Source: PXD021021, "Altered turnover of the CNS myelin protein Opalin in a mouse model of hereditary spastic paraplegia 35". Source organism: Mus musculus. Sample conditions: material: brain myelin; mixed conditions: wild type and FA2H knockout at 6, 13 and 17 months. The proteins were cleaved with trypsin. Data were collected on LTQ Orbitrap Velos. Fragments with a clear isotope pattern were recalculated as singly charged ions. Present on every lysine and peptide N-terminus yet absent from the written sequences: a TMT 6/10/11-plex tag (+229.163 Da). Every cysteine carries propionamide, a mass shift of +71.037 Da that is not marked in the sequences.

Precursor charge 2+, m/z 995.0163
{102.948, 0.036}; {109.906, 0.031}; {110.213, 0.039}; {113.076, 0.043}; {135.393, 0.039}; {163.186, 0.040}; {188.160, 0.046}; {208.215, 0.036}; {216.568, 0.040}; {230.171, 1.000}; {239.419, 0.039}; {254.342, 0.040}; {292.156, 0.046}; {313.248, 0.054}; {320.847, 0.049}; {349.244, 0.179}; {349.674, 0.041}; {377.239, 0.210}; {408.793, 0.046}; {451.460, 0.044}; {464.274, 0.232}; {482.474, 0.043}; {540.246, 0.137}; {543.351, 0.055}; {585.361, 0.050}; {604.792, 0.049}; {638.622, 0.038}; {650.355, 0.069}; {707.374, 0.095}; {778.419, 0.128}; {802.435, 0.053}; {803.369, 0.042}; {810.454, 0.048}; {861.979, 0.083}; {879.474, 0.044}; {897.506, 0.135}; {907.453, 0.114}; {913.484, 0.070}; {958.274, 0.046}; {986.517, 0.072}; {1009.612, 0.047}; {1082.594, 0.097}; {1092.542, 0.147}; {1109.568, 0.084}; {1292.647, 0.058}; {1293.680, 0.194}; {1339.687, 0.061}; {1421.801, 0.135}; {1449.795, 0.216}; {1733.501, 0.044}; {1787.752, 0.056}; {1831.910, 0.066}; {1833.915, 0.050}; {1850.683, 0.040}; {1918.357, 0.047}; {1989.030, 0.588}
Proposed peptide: FSWGAEGQKPGFGY (0.99)
Molecular formula: C89[13C]8H135N19[15N]2O24 | Precursor error: -0.9 ppm | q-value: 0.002 | Neutral mass: 1988.018 Da
Fragment matches:
mz,ion
230.171,tag ion
349.244,a1
377.239,b1
464.274,b2
540.246,y5
543.351,GQK internal
650.355,b3
707.374,b4
778.419,b5
802.435,b11++
897.506,y6
907.453,b6
986.517,parent-NH3++
1082.594,y8
1092.542,b8
1339.687,y11
1421.801,a9
1449.795,b9
1989.030,parent